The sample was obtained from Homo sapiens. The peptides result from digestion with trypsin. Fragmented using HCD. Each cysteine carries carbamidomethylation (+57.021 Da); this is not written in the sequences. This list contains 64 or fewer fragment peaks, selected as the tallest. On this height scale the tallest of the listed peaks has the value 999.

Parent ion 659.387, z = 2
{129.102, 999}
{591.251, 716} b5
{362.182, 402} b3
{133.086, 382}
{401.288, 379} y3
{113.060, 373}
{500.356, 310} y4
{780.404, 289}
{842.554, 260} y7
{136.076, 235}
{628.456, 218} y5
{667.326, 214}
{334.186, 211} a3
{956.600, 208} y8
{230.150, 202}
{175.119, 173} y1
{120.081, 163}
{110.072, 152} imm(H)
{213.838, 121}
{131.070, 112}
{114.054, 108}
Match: [-17.0265]-QIHNDVKVLLR, high
PTMs: cyclisation to pyroglutamate on the N-terminus; Chemical formula: C59H100N18O16; Share of listed intensity explained: 49%; Protein match: Conserved oligomeric Golgi complex subunit 6 (COG6, Q9Y2V7); Taxon: Homo sapiens; Precursor neutral mass: 1316.759 Da